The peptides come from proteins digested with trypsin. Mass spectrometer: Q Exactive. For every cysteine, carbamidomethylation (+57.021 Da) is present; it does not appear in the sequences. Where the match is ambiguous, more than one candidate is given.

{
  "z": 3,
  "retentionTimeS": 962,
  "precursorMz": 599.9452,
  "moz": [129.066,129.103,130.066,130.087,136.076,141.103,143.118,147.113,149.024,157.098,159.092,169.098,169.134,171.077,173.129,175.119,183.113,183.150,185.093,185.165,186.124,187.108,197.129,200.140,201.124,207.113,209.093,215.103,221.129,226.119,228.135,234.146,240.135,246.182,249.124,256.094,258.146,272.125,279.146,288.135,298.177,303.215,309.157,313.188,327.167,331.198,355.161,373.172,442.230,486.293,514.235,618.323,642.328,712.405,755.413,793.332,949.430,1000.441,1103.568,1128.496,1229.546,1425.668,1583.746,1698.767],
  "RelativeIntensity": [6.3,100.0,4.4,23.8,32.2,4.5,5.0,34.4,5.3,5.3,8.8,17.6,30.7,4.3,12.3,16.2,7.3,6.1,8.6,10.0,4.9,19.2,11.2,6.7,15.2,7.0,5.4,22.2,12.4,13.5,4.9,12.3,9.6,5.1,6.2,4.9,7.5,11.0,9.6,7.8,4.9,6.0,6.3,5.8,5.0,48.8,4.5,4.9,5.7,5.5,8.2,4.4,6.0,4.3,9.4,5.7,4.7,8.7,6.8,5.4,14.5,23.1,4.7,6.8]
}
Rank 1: VDGTPVTQGMETTQPSK with a sodium ion in place of a proton (+21.982 Da); the site is not settled (good, 90%)
Annotated peaks: y1-H2O = 129.103, y1-NH3 = 130.087, y1 = 147.113, y3-H2O++ = 157.098, a2 = 187.108, b2 = 215.103, y4-H2O++ = 221.129, y2 = 234.146, b3 = 272.125, internal-TPV = 298.177, internal-TQP-H2O = 309.157, y3-H2O = 313.188, internal-TQP = 327.167, y3 = 331.198, b4-H2O = 355.161, b4 = 373.172, y4-NH3 = 442.230, y9 = 1000.441, y10 = 1128.496, y11 = 1229.546, y13 = 1425.668, y15 = 1583.746, y16 = 1698.767